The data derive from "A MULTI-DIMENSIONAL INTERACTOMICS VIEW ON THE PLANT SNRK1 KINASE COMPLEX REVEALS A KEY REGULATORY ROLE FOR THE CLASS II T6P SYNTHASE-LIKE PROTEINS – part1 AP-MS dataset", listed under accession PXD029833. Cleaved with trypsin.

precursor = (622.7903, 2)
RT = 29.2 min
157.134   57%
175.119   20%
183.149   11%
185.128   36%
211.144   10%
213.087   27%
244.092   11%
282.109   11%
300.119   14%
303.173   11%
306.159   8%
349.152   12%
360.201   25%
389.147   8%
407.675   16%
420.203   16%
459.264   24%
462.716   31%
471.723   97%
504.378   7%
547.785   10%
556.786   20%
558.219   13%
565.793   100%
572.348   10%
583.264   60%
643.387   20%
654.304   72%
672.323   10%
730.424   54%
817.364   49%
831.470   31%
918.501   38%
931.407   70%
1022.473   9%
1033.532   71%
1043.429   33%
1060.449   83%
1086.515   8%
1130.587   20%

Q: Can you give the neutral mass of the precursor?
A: That works out to 1243.566 Da: (m/z − 1.00728) × 2.

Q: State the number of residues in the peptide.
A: 10 residues in total.

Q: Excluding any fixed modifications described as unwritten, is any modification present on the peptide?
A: No modification to report.

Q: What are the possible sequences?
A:
  ALENYAYNMR [high]

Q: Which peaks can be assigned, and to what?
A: a2 at 157.134, y1 at 175.119, b2 at 185.128, int. EN at 244.092, y2 at 306.159, int. NYA at 349.152, y3 at 420.203, y4 at 583.264, y5 at 654.304, y6 at 817.364, y7 at 931.407, y8-NH3 at 1043.429, y8 at 1060.449

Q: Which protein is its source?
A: Heat shock 70 kDa protein 3 (HSP70-3, O65719), residues 547 to 556 (shared; other genes: 5).

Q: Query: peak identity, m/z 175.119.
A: What appears at m/z 175.119 is y1, namely the last residue (R), charge 1+.